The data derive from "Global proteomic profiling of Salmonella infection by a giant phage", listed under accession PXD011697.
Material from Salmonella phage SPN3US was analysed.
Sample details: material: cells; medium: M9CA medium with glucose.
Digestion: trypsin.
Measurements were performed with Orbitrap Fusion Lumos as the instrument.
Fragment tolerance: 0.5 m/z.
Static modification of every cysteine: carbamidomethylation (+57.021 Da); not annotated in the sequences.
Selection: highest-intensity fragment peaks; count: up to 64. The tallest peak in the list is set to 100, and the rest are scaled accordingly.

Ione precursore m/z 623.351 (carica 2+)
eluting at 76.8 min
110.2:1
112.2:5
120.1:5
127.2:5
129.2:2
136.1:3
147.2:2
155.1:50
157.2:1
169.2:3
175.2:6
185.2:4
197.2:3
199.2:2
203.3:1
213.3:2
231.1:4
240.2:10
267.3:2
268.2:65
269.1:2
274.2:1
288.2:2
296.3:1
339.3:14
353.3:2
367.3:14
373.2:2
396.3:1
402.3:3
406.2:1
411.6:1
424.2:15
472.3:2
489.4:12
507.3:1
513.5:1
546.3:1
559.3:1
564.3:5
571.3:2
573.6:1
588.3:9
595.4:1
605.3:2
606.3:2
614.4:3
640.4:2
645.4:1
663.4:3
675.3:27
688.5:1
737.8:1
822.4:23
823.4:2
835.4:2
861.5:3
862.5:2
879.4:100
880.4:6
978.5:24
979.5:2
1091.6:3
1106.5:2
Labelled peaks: y1+ at 175.2, y2+ at 288.2, y3+ at 402.3, y4+ at 489.4, y5+ at 588.3, y6+ at 675.3, y7+ at 822.4, y8+ at 879.4, y9+ at 978.5, y10+ at 1091.6, b2+ at 155.1, b3+ at 268.2, b4+ at 367.3, b5+ at 424.2, y4-NH3+ at 472.3, y8-H2O+ at 861.5, b7-H2O+ at 640.4, a2+ at 127.2, a3+ at 240.2, a4+ at 339.3, prec-H2O++ at 614.4, immonium F at 120.1, y7+ iso1 at 823.4, y8+ iso1 at 880.4, y9+ iso1 at 979.5
What it could be:
- (+26)-AGLVGFSVSNLR (0.90)
PTMs: an acetaldehyde adduct on the N-terminus; Matched intensity: 84%; Precursor neutral mass: 1244.687 Da; Stretches of unproven order: A1-G2